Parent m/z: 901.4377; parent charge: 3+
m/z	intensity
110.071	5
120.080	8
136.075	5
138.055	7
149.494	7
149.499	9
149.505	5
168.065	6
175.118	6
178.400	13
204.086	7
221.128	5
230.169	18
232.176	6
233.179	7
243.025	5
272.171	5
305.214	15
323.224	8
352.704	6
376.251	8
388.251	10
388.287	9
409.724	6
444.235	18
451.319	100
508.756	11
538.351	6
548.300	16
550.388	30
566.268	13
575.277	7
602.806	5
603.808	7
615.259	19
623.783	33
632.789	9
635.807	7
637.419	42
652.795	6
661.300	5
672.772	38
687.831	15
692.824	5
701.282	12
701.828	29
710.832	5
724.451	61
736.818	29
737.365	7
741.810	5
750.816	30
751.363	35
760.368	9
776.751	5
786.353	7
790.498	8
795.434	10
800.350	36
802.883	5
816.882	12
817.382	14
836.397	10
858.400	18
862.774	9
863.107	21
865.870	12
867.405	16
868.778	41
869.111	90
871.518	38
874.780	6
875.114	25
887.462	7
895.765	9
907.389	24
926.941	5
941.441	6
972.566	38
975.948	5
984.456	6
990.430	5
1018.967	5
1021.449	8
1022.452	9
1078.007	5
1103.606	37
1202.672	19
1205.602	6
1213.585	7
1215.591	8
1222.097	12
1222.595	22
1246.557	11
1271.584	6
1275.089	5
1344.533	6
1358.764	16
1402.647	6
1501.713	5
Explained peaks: 451.319 = y1 | 550.388 = y2 | 637.419 = y3 | 724.451 = y4 | 871.518 = y5 | 972.566 = y6 | 1103.606 = y7 | 1202.672 = y8 | 1358.764 = y10 | 1078.007 = y16 2+ | 376.251 = b1 | 548.300 = b3 | 352.704 = b4 2+ | 409.724 = b5 2+ | 615.259 = b8 2+ | 1344.533 = b9 | 672.772 = b9 2+ | 701.282 = b10 2+ | 750.816 = b11 2+ | 800.350 = b12 2+ | 865.870 = b13 2+ | 887.462 = b6-H3PO4 | 444.235 = b6-H3PO4 2+ | 508.756 = b7-H3PO4 2+ | 566.268 = b8-H3PO4 2+ | 1246.557 = b9-H3PO4 | 623.783 = b9-H3PO4 2+ | 1402.647 = b11-H3PO4 | 701.828 = b11-H3PO4 2+ | 741.810 = b11-H2O 2+ | 1501.713 = b12-H3PO4 | 751.363 = b12-H3PO4 2+ | 816.882 = b13-H3PO4 2+ | 867.405 = b14-H3PO4 2+ | 907.389 = b14-H2O 2+ | 984.456 = b16-H3PO4 2+ | 868.778 = parent-H3PO4 3+ | 895.765 = parent-NH3 3+ | 120.080 = immonium F | 305.214 = tag ion | 817.382 = b13-H3PO4 2+ 13C | 869.111 = parent-H3PO4 3+ 13C
Plausible peptides:
1. [+304.2071]-AGDRNS[+79.9663]EDDGVVMTFSSVK[+304.2071] (99%)
Precursor mass error: -0.1 ppm
Intensity explained: 66%
Backbone bonds with an ion: 15 of 18
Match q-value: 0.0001
Precursor neutral mass: 2701.291 Da

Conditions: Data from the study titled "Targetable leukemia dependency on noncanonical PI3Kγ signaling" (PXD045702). The sample was prepared from Homo sapiens. Conditions of this sample: extract: phosphopeptide enrichment (Fe-NTA). The protease here was trypsin. MS instrument: Orbitrap Fusion Lumos | fragmentation: HCD.